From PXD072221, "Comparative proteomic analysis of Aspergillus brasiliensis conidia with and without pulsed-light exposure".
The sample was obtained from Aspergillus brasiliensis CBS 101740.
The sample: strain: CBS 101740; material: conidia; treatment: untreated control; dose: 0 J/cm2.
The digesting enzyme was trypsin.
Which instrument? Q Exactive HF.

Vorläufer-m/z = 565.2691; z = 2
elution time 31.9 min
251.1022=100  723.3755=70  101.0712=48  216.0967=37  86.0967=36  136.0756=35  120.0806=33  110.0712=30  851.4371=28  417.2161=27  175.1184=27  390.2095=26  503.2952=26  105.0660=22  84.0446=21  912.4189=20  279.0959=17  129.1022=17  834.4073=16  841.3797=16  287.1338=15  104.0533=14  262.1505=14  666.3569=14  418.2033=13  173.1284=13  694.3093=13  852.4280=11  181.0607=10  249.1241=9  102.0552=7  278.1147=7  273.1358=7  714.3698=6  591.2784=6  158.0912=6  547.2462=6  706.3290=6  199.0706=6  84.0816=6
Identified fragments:
- y1, 175.1184
- y2, 262.1505
- y3, 390.2095
- y4, 503.2952
- y5, 666.3569
- y6, 723.3755
- y7, 851.4371
- b2, 279.0959
- y1-NH3, 158.0912
- y7-NH3, 834.4073
- y7-H2O^2, 417.2161
- a2, 251.1022
- QS internal, 216.0967
- imm. Q-NH3, 84.0446
- imm. L/I, 86.0967
- imm. Q, 101.0712
- imm. Y, 136.0756
Best candidate: DYQGYIQSR
Confidence: secure
Next best: none close
Elemental formula: C49H72N14O17 | Backbone bonds with an ion: 7 of 8 | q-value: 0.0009 | Source protein: Uncharacterized protein (ASPBRDRAFT_147034, A0A1L9UST2) | Neutral mass: 1128.524 Da | Order not shown by the fragments: D1-Y2